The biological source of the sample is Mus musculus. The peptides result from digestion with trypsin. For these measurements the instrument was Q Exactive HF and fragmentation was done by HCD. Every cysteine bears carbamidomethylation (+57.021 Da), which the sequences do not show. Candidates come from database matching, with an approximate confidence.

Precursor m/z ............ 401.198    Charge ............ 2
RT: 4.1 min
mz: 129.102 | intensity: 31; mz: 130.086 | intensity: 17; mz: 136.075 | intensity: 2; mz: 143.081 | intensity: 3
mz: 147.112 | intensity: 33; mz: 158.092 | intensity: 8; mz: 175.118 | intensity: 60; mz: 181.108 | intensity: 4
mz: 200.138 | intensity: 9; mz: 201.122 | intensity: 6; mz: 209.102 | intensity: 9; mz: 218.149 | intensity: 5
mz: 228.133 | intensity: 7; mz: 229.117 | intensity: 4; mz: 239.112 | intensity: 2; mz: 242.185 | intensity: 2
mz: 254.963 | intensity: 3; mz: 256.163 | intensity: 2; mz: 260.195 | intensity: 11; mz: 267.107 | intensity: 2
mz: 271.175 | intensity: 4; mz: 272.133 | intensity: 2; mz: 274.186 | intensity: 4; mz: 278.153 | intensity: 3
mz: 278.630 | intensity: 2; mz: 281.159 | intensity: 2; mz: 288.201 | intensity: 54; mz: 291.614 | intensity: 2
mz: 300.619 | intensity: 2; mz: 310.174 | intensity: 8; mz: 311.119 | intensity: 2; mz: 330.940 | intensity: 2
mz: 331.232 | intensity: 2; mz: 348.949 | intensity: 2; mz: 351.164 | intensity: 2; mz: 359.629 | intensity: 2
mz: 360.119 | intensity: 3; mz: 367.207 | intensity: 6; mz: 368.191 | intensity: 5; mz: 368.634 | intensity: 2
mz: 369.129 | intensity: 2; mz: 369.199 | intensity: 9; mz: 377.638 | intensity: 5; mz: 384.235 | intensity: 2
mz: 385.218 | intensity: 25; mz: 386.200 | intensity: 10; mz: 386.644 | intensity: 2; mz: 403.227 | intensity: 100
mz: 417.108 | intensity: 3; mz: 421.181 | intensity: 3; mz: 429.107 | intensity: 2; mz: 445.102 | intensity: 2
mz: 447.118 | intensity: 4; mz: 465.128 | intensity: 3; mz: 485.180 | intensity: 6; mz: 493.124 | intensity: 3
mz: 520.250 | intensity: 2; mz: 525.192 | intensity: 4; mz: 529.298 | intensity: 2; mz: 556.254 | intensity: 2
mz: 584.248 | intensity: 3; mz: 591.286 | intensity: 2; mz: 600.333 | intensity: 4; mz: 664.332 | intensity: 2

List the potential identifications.
HAM(+15.99)EVAK
Probability correct: 99%

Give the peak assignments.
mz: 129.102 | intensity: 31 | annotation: y1-H2O; mz: 130.086 | intensity: 17 | annotation: y1-NH3; mz: 136.075 | intensity: 2 | annotation: ?; mz: 143.081 | intensity: 3 | annotation: ?
mz: 147.112 | intensity: 33 | annotation: y1; mz: 158.092 | intensity: 8 | annotation: ?; mz: 175.118 | intensity: 60 | annotation: ?; mz: 181.108 | intensity: 4 | annotation: a2
mz: 200.138 | intensity: 9 | annotation: y2-H2O; mz: 201.122 | intensity: 6 | annotation: y2-NH3; mz: 209.102 | intensity: 9 | annotation: b2; mz: 218.149 | intensity: 5 | annotation: y2
mz: 228.133 | intensity: 7 | annotation: ?; mz: 229.117 | intensity: 4 | annotation: ?; mz: 239.112 | intensity: 2 | annotation: ?; mz: 242.185 | intensity: 2 | annotation: ?
mz: 254.963 | intensity: 3 | annotation: ?; mz: 256.163 | intensity: 2 | annotation: ?; mz: 260.195 | intensity: 11 | annotation: ?; mz: 267.107 | intensity: 2 | annotation: ?
mz: 271.175 | intensity: 4 | annotation: ?; mz: 272.133 | intensity: 2 | annotation: ?; mz: 274.186 | intensity: 4 | annotation: ?; mz: 278.153 | intensity: 3 | annotation: ?
mz: 278.630 | intensity: 2 | annotation: ?; mz: 281.159 | intensity: 2 | annotation: ?; mz: 288.201 | intensity: 54 | annotation: ?; mz: 291.614 | intensity: 2 | annotation: ?
mz: 300.619 | intensity: 2 | annotation: ?; mz: 310.174 | intensity: 8 | annotation: ?; mz: 311.119 | intensity: 2 | annotation: ?; mz: 330.940 | intensity: 2 | annotation: ?
mz: 331.232 | intensity: 2 | annotation: ?; mz: 348.949 | intensity: 2 | annotation: ?; mz: 351.164 | intensity: 2 | annotation: ?; mz: 359.629 | intensity: 2 | annotation: ?
mz: 360.119 | intensity: 3 | annotation: ?; mz: 367.207 | intensity: 6 | annotation: ?; mz: 368.191 | intensity: 5 | annotation: ?; mz: 368.634 | intensity: 2 | annotation: ?
mz: 369.129 | intensity: 2 | annotation: ?; mz: 369.199 | intensity: 9 | annotation: prec-CH4SO++; mz: 377.638 | intensity: 5 | annotation: ?; mz: 384.235 | intensity: 2 | annotation: ?
mz: 385.218 | intensity: 25 | annotation: ?; mz: 386.200 | intensity: 10 | annotation: ?; mz: 386.644 | intensity: 2 | annotation: ?; mz: 403.227 | intensity: 100 | annotation: ?
mz: 417.108 | intensity: 3 | annotation: ?; mz: 421.181 | intensity: 3 | annotation: b4-CH4SO; mz: 429.107 | intensity: 2 | annotation: ?; mz: 445.102 | intensity: 2 | annotation: ?
mz: 447.118 | intensity: 4 | annotation: ?; mz: 465.128 | intensity: 3 | annotation: ?; mz: 485.180 | intensity: 6 | annotation: b4; mz: 493.124 | intensity: 3 | annotation: ?
mz: 520.250 | intensity: 2 | annotation: b5-CH4SO; mz: 525.192 | intensity: 4 | annotation: ?; mz: 529.298 | intensity: 2 | annotation: y5-CH4SO; mz: 556.254 | intensity: 2 | annotation: a5
mz: 584.248 | intensity: 3 | annotation: b5; mz: 591.286 | intensity: 2 | annotation: b6-CH4SO; mz: 600.333 | intensity: 4 | annotation: y6-CH4SO; mz: 664.332 | intensity: 2 | annotation: y6

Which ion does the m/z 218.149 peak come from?
m/z 218.149 is due to y2, that is, the last 2 residues (AK), charge 1+.

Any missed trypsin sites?
Missed cleavages: none.